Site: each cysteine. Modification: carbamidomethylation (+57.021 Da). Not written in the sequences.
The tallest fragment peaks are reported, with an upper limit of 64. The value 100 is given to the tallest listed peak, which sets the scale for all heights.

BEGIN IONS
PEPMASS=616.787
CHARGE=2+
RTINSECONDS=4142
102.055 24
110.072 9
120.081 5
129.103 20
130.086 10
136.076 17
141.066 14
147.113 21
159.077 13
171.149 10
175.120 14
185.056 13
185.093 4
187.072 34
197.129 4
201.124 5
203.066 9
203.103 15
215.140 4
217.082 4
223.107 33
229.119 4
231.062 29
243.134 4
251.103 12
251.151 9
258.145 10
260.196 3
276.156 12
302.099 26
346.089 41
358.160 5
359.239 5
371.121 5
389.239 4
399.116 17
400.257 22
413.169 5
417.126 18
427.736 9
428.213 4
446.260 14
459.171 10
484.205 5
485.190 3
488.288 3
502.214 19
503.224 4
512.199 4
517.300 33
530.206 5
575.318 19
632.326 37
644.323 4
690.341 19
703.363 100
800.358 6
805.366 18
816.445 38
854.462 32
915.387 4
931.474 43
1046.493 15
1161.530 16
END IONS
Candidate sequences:
1) AN[Deamidated]DDLADAGLEK [confident]
Modified residues: deamidation on N2
Chemical formula: C50H81N13O23
Measured neutral mass: 1231.559 Da
Stretches of unproven order: none
Ions assigned: 102.055 [imm E], 129.103 [y1-H2O], 130.086 [y1-NH3], 147.113 [y1], 159.077 [a2], 187.072 [b2], 201.124 [internal DL-CO], 203.066 [internal N[Deamidated]D-CO], 215.140 [internal LE-CO], 229.119 [internal DL], 231.062 [internal N[Deamidated]D], 243.134 [internal LE], 258.145 [y2-H2O], 276.156 [y2], 302.099 [b3], 346.089 [internal N[Deamidated]DD], 389.239 [y3], 399.116 [b4-H2O], 417.126 [b4], 446.260 [y4], 459.171 [internal N[Deamidated]DDL], 502.214 [a5], 512.199 [b5-H2O], 517.300 [y5], 530.206 [b5], 632.326 [y6], 703.363 [y7], 816.445 [y8], 931.474 [y9], 1046.493 [y10], 1161.530 [y11]

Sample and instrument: The sample analysed here came from Homo sapiens. The sample: material: cell line. Digested with trypsin. Note that fragmentation was by HCD.